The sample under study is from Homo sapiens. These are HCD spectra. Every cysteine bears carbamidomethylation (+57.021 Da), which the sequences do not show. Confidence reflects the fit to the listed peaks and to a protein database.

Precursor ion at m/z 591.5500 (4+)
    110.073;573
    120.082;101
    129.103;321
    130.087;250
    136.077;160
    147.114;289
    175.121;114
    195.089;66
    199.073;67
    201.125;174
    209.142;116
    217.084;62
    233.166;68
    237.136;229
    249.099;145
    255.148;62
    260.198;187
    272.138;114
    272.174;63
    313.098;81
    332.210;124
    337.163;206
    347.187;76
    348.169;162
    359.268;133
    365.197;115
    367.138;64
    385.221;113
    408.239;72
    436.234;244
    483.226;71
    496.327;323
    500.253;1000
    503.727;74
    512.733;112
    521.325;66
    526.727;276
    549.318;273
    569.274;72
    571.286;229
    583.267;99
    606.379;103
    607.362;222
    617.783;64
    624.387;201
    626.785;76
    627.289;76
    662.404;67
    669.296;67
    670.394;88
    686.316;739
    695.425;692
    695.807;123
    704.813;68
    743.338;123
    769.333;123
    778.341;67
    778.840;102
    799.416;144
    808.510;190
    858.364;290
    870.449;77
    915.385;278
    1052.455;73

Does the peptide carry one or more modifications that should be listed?
Yes, this peptide has deamidation on N8.

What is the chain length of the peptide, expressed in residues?
The peptide is 22 residues long.

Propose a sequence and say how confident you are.
RDLDADGN[Deamidated]GHLSSSELAQHVLK, almost certain

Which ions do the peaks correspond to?
m/z 147.114: y1
m/z 260.198: y2
m/z 359.268: y3
m/z 496.327: y4
m/z 624.387: y5
m/z 695.425: y6
m/z 808.510: y7
m/z 272.138: b2
m/z 385.221: b3
m/z 500.253: b4
m/z 571.286: b5
m/z 686.316: b6
m/z 743.338: b7
m/z 858.364: b8
m/z 915.385: b9
m/z 1052.455: b10
m/z 526.727: b10++
m/z 583.267: b11++
m/z 626.785: b12++
m/z 778.341: b15++
m/z 129.103: y1-H2O
m/z 130.087: y1-NH3
m/z 607.362: y5-NH3
m/z 483.226: b4-NH3
m/z 669.296: b6-NH3
m/z 617.783: b12-H2O++
m/z 704.813: b14-H2O++
m/z 769.333: b15-H2O++
m/z 195.089: int GH
m/z 199.073: int SE-H2O
m/z 201.125: int LS
m/z 209.142: int HV-CO
m/z 217.084: int SE
m/z 237.136: int HV
m/z 337.163: int AQH
m/z 365.197: int QHV
m/z 367.138: int GN[Deamidated]GH
m/z 436.234: int AQHV
m/z 110.073: H immonium
m/z 627.289: b12++ iso1
m/z 778.840: b15++ iso1

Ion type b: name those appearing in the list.
b2, b3, b4, b5, b6, b7, b8, b9, b10, b11, b12 and b15.

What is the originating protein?
Follistatin-related protein 4 (FSTL4, Q6MZW2), residues 184 to 205.